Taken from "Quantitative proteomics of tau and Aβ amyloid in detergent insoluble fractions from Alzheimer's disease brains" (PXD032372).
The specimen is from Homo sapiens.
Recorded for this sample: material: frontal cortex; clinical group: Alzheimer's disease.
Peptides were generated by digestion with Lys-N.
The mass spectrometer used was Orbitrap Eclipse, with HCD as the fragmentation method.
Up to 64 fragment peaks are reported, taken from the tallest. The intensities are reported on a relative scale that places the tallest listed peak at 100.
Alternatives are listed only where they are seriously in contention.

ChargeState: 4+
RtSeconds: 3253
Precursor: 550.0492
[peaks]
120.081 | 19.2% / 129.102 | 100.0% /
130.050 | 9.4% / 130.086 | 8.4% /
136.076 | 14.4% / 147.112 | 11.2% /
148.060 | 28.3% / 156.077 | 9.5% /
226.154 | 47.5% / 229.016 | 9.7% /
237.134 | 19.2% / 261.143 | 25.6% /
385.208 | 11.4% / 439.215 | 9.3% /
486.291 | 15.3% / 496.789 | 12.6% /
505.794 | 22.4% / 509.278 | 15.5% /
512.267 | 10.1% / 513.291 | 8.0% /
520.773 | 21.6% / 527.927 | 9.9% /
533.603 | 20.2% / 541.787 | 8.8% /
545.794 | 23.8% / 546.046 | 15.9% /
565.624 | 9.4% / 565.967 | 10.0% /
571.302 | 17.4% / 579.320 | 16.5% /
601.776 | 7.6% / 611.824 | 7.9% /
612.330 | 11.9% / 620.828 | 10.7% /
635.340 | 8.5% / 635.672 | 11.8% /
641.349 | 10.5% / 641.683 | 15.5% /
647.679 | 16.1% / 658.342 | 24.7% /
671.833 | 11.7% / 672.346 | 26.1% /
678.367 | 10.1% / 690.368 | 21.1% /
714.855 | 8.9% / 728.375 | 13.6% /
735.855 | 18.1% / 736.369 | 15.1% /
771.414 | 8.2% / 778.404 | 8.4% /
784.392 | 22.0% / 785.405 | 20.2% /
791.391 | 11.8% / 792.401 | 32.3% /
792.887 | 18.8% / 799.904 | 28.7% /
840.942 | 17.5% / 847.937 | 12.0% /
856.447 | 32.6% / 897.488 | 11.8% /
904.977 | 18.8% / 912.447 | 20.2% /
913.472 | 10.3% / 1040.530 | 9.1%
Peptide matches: {"KQLVRDNADLRC(cam)ELPKLE": "99%"}
Mods: carbamidomethylation on C12 | Formula: C93H161N29O30S | Theoretical neutral mass: 2196.1685 Da | Matched intensity: 42% | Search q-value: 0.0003 | Neutral mass: 2196.168 Da | Residues the ladder does not order: L3-N7, A8-D9, R11-E13
Explained peaks:
148.06 y(1)
261.14 y(2)
486.29 y(4)
579.32 y(9)(2+)
672.35 y(11)(2+)
647.68 y(16)(3+)
690.37 y(17)(3+)
1040.53 b(9)
520.77 b(9)(2+)
385.21 b(10)(3+)
799.90 b(13)(2+)
533.60 b(13)(3+)
856.45 b(14)(2+)
571.30 b(14)(3+)
904.98 b(15)(2+)
130.05 y(1)-H2O
120.08 b(2)-H2O(2+)
226.15 b(4)-H2O(2+)
512.27 b(9)-NH3(2+)
791.39 b(13)-NH3(2+)
847.94 b(14)-NH3(2+)
545.79 precursor-NH3(4+)
546.05 precursor-NH3(4+) 13C